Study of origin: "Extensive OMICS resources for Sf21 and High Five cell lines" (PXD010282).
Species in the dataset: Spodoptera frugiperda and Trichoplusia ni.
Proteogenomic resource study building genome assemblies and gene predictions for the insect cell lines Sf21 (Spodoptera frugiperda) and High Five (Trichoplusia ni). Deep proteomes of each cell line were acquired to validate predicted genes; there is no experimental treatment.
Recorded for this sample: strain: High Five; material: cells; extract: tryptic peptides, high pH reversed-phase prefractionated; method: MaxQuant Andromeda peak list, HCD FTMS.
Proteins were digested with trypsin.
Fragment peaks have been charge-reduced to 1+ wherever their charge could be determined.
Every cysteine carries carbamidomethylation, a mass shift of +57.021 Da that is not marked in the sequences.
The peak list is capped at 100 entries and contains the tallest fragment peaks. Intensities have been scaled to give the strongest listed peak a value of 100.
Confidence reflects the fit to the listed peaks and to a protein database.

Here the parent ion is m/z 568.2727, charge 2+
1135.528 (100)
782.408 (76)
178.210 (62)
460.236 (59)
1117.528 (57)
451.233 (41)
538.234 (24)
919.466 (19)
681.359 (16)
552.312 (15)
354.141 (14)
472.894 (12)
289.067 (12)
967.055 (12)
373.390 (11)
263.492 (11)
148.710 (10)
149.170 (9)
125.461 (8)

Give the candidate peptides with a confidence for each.
SEHTEYITR 0.99

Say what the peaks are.
552.312 is y4, 681.359 is y5, 782.408 is y6, 919.466 is y7, 460.236 is y7++, 354.141 is b3, 451.233 is y7-H2O++

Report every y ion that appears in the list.
y4, y5, y6 and y7.